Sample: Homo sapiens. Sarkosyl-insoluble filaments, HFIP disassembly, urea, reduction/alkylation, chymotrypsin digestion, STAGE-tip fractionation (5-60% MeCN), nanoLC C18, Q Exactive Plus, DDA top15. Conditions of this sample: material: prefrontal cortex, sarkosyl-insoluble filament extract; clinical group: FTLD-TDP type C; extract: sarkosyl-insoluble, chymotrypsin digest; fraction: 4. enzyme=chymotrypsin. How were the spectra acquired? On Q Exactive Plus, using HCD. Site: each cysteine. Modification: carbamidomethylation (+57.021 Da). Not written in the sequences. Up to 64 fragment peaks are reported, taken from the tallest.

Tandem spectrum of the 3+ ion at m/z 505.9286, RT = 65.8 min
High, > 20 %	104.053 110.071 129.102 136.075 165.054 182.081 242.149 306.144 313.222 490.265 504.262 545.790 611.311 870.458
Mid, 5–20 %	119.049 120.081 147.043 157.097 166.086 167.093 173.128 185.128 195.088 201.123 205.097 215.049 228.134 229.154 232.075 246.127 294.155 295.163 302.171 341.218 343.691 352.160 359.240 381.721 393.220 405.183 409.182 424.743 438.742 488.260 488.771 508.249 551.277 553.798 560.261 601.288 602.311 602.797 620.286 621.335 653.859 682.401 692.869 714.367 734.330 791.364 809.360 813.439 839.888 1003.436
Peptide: MNQRAIVGHVDLY (secure)
PTMs: none
Chemical formula: C66H106N20O19S
Mass error: -1.6 ppm
Explained intensity: 44%
Backbone bonds with an ion: 9 of 12
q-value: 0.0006
Source protein: Brain mitochondrial carrier protein 1 (SLC25A14, O95258)
Termini: one end was not made by the enzyme
Matched peaks: imm M at 104.053; imm H at 110.071; imm Y at 136.075; y1 at 182.081; int. VGH at 294.155; y2 at 295.163; int. AIVG at 341.218; int. HVD at 352.160; int. GHVD at 409.182; b9^2+ at 504.262; b10^2+ at 553.798; b5 at 601.288; b11-H2O^2+ at 602.311; b11-NH3^2+ at 602.797; b11^2+ at 611.311; y12^2+ at 692.869; b6 at 714.367; b7 at 813.439; b8 at 870.458